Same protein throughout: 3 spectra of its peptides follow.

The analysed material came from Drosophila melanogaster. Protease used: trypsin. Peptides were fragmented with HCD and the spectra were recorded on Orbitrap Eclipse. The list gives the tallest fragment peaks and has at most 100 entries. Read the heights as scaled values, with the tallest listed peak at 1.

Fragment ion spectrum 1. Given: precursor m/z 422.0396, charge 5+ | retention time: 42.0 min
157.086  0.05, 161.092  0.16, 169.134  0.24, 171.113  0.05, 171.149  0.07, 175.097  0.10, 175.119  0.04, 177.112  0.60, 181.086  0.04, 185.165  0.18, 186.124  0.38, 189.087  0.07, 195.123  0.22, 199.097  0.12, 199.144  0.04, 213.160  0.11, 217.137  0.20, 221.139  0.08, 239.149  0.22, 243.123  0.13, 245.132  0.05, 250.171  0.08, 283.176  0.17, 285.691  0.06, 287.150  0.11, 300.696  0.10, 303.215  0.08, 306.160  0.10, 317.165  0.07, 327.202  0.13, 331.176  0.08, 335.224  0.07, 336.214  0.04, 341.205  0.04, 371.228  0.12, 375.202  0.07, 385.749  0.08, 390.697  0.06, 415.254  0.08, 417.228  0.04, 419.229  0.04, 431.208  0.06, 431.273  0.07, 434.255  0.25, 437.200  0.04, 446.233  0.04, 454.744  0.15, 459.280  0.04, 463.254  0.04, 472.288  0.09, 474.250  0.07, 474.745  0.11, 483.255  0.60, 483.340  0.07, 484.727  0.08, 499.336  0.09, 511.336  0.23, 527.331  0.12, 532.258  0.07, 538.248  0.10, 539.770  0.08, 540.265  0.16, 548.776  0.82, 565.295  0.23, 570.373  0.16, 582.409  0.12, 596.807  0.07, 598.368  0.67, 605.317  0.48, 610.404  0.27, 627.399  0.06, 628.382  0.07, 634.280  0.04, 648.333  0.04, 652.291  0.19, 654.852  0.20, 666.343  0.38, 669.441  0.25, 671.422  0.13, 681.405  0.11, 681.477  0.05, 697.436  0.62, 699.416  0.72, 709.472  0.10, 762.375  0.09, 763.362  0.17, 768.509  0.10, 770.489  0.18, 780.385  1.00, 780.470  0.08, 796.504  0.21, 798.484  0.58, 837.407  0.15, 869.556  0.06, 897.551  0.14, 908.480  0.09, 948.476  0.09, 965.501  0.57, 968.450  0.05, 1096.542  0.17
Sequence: TSLRGLAVVLMGKNTMMRK
Probability: 99%
Alternative assignments: none in contention
Fragment matches: {"303.215": "y2", "434.255": "y3", "565.295": "y4", "666.343": "y5", "780.385": "y6", "390.697": "y6²⁺", "908.480": "y7", "454.744": "y7²⁺", "965.501": "y8", "483.255": "y8²⁺", "1096.542": "y9", "548.776": "y9²⁺", "605.317": "y10²⁺", "654.852": "y11²⁺", "189.087": "b2", "628.382": "b6", "699.416": "b7", "798.484": "b8", "897.551": "b9", "417.228": "y3-NH3", "648.333": "y5-H2O", "762.375": "y6-H2O", "763.362": "y6-NH3", "446.233": "y7-NH3²⁺", "948.476": "y8-NH3", "474.250": "y8-H2O²⁺", "474.745": "y8-NH3²⁺", "539.770": "y9-H2O²⁺", "540.265": "y9-NH3²⁺", "596.807": "y10-NH3²⁺", "681.405": "b7-H2O", "341.205": "b7-H2O²⁺", "780.470": "b8-H2O", "161.092": "a2", "671.422": "a7", "770.489": "a8", "869.556": "a9", "171.113": "int. GL", "171.149": "int. VV-CO", "185.165": "int. VL-CO", "186.124": "int. GK", "199.144": "int. VV", "213.160": "int. VL", "217.137": "int. LM-CO", "245.132": "int. LM", "317.165": "int. MGK", "431.208": "int. MGKN"}

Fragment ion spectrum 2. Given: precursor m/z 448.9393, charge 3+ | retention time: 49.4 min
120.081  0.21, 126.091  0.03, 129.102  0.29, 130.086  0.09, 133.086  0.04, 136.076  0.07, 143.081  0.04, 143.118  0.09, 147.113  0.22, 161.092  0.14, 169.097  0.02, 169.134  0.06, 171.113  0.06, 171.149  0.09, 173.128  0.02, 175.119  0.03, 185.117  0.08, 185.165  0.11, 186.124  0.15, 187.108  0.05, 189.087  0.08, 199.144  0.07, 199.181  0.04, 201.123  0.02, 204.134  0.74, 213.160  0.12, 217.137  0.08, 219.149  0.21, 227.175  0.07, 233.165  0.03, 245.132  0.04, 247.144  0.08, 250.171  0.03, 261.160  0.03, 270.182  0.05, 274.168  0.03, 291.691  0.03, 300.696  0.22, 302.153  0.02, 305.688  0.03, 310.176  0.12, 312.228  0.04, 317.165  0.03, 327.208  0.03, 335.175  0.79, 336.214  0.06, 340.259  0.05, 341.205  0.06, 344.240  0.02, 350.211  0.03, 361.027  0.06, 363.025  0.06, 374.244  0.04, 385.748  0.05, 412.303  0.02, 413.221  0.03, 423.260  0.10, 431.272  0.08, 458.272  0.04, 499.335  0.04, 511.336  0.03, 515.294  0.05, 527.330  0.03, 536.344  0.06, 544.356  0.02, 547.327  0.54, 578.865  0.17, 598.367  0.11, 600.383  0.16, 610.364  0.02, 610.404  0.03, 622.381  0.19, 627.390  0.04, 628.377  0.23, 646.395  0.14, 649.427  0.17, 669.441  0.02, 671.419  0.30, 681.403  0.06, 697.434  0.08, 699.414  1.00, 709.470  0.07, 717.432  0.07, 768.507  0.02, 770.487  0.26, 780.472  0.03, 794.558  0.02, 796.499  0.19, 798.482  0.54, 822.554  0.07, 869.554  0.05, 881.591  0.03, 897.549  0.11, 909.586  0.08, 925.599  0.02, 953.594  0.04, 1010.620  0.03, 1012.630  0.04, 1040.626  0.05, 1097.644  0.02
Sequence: TSLRGLAVVLMGK
Probability: 99%
Alternative assignments: none in contention
Fragment matches: {"147.113": "y1", "204.134": "y2", "335.175": "y3", "547.327": "y5", "274.168": "y5²⁺", "646.395": "y6", "717.432": "y7", "578.865": "y11²⁺", "622.381": "y12²⁺", "189.087": "b2", "458.272": "b4", "515.294": "b5", "628.377": "b6", "699.414": "b7", "350.211": "b7²⁺", "798.482": "b8", "897.549": "b9", "129.102": "y1-H2O", "130.086": "y1-NH3", "186.124": "y2-H2O", "187.108": "y2-NH3", "317.165": "y3-H2O", "610.364": "b6-H2O", "305.688": "b6-H2O²⁺", "681.403": "b7-H2O", "341.205": "b7-H2O²⁺", "780.472": "b8-H2O", "161.092": "a2", "600.383": "a6", "671.419": "a7", "770.487": "a8", "869.554": "a9", "143.118": "int. GL-CO", "171.113": "int. GL", "171.149": "int. VV-CO", "173.128": "int. SL-CO", "185.165": "int. VL-CO", "199.144": "int. VV", "201.123": "int. SL", "213.160": "int. VL", "217.137": "int. LM-CO", "245.132": "int. LM", "270.182": "int. AVV", "302.153": "int. LMG", "312.228": "int. VVL"}
Probably mixed in: VFLILYK/2 at m/z 448.29, with b2 247.144, y2 310.176, y3 423.260, y4 536.344, y5 649.427, y6 796.499

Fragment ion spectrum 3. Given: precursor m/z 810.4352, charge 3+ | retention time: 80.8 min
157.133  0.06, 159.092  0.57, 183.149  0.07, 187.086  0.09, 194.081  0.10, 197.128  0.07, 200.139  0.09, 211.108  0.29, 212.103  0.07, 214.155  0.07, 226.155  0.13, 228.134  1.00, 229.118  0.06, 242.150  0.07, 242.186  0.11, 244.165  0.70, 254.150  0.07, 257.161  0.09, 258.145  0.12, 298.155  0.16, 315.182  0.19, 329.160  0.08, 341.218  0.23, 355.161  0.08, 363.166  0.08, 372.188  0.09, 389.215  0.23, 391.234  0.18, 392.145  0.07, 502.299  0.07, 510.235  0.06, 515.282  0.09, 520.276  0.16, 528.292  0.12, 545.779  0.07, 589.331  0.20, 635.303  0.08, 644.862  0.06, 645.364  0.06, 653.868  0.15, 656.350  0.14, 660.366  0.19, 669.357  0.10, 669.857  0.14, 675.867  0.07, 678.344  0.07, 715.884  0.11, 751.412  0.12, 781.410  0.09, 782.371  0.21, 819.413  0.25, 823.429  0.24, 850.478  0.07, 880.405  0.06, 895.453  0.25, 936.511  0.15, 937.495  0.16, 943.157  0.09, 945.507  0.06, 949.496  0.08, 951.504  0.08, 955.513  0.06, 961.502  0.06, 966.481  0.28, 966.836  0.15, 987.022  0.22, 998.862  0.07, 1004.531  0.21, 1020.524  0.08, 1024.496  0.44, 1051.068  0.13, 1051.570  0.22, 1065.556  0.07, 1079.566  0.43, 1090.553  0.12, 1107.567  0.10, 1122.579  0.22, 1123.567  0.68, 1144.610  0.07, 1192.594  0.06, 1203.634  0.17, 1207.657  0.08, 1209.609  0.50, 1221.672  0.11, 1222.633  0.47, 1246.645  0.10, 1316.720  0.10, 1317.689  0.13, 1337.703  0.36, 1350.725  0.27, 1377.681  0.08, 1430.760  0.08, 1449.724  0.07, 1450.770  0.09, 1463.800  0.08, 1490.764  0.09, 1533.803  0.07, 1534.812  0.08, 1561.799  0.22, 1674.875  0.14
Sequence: AAWKAQYFIKVVELFDEFPK
Probability: 99%
Alternative assignments: none in contention
Fragment matches: {"244.165": "y2", "391.234": "y3", "520.276": "y4", "635.303": "y5", "782.371": "y6", "895.453": "y7", "1024.496": "y8", "1123.567": "y9", "1222.633": "y10", "1350.725": "y11", "675.867": "y11²⁺", "1463.800": "y12", "951.504": "y15²⁺", "987.022": "y16²⁺", "1051.068": "y17²⁺", "329.160": "b3", "528.292": "b5", "656.350": "b6", "819.413": "b7", "966.481": "b8", "1079.566": "b9", "1207.657": "b10", "653.868": "b11²⁺", "955.513": "b16²⁺", "226.155": "y2-H2O", "644.862": "b11-H2O²⁺", "1051.570": "a9", "363.166": "int. AQY", "392.145": "int. FDE", "510.235": "int. AQYF", "159.092": "immonium W", "645.364": "b11-H2O²⁺ iso1"}
Probably mixed in: VQLASAVEAERYILNMIKSGEIYASINQK/4 at m/z 810.43, with b2 228.134, b3 341.218, y3 389.215, y4 502.299, y5 589.331, y6 660.366, y7 823.429, y8 936.511, y9 1065.556, y10 1122.579, y11 1209.609, y12 1337.703, b13 1430.760

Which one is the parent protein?
Large ribosomal subunit protein uL10 (RpLP0, P19889).

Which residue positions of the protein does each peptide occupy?
AAWKAQYFIKVVELFDEFPK (7-26), TSLRGLAVVLMGK (45-57), TSLRGLAVVLMGKNTMMRK (45-63).

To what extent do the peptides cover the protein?
Sequence coverage: 39/317 residues, 12%.